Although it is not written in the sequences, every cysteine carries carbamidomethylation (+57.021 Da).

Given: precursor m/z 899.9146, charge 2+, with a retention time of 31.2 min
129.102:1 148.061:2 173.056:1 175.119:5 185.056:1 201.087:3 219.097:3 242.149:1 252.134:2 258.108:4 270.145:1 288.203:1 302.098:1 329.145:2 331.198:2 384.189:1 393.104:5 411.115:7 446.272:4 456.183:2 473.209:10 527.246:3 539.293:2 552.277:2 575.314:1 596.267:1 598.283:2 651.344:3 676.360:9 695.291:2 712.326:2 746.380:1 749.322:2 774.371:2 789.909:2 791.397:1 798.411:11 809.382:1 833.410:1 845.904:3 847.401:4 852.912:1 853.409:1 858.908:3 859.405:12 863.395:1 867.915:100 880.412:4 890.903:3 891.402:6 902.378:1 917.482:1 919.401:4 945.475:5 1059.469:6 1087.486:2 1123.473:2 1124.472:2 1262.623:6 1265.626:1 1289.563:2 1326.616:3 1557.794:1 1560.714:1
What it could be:
1) RGSGDTSISM[Oxidation]DTEASIR	0.99
Monoisotopic mass: 1797.8163 Da | Precursor mass error: -0.9 ppm | Bonds covered: 7 of 16 | Protein match: Leucine-rich repeat flightless-interacting protein 1 (Lrrfip1, Q3UZ39) | Location: 86-102 | Protein's organism: Mus musculus | Neutral mass: 1797.815 Da | Stretches of unproven order: R1-D5, T6-I8, S9-D11, A14-S15
Fragment ions:
| m/z | ion |
|---|---|
| 175.119 | y1 |
| 288.203 | y2 |
| 446.272 | y4 |
| 575.314 | y5 |
| 676.360 | y6 |
| 1326.616 | y12 |
| 473.209 | b5 |
| 774.371 | b8 |
| 1123.473 | b11 |
| 1262.623 | y12-CH4SO |
| 712.326 | y13-H2O^2 |
| 456.183 | b5-NH3 |
| 1059.469 | b11-CH4SO |
| 1289.563 | b13-CH4SO |
| 1560.714 | b16-CH4SO |
| 746.380 | a8 |
| 867.915 | precursor-CH4SO^2 |
| 890.903 | precursor-H2O^2 |
| 891.402 | precursor-NH3^2 |
| 1124.472 | b11 isotope |

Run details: The origin of the sample is Mus musculus. Experimental condition: strain: Min6; material: pancreatic beta cell line cells; treatment: anti-Flag pull-down; extract: Flag immunoprecipitation eluate. The sample was digested using trypsin. Instrument: Orbitrap Fusion Lumos (fragmentation by HCD).